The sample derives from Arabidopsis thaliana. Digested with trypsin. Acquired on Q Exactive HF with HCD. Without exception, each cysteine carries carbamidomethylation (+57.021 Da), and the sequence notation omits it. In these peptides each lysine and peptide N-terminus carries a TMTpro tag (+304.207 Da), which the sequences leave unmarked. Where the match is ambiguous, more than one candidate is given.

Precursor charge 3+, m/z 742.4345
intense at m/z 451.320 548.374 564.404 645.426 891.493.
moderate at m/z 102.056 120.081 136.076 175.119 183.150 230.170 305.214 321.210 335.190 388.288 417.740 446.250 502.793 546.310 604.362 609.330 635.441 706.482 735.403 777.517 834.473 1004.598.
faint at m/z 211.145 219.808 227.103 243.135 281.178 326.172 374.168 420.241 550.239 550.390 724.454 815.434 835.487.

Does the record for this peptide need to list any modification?
None to report.

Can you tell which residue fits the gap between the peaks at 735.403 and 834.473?
Observed difference: 99.070. Matching residue: valine (V). Residue mass: 99.068.

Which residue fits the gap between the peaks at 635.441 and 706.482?
The two peaks differ by 71.041; this matches alanine (A), residue mass 71.037.

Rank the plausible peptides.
{"EGLMVGISSGAAAAAAIK": "secure"}

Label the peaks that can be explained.
102.056 imm. E
305.214 cleaved tag
451.320 y1
564.404 y2
604.362 b3
635.441 y3
706.482 y4
735.403 b4
777.517 y5
834.473 b5
891.493 b6

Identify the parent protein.
Cysteine synthase, mitochondrial (OASC, Q43725), residues 370 to 387; it is shared, with other genes numbering 3.

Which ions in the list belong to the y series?
y1, y2, y3, y4 and y5.

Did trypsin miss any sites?
It has none.

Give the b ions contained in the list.
b3, b4, b5 and b6.